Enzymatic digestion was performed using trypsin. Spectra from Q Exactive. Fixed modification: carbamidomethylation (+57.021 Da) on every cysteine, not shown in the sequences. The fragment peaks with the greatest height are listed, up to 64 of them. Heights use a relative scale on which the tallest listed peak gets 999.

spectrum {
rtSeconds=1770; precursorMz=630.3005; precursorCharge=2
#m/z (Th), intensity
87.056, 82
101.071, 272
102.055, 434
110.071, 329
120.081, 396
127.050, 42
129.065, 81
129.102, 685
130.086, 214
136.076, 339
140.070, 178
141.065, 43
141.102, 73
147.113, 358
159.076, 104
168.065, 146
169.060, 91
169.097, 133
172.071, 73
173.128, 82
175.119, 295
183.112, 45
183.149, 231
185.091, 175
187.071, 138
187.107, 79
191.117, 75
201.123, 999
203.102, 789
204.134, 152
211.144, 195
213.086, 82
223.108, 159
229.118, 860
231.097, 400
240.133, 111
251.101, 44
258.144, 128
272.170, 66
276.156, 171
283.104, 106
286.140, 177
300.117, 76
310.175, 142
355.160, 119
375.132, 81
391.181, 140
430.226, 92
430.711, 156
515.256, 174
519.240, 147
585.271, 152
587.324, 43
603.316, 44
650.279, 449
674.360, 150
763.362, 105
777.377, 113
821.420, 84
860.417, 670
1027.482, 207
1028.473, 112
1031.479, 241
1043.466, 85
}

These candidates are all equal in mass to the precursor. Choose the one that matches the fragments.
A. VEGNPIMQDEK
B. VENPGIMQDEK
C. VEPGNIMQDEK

It is A, VEGNPIMQDEK.

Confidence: firm, 99%
Marked peaks: 87.056: imm. N | 101.071: imm. Q | 102.055: imm. E | 129.102: y1-H2O+ | 130.086: y1-NH3+ | 147.113: y1+ | 201.123: a2+ | 229.118: b2+ | 258.144: a3+ | 276.156: y2+ | 286.140: b3+ | 375.132: internal MQD | 391.181: y3+ | 430.711: y7++ | 519.240: y4+ | 585.271: internal PIMQD | 650.279: y5+ | 763.362: y6+ | 860.417: y7+ | 1031.479: y9+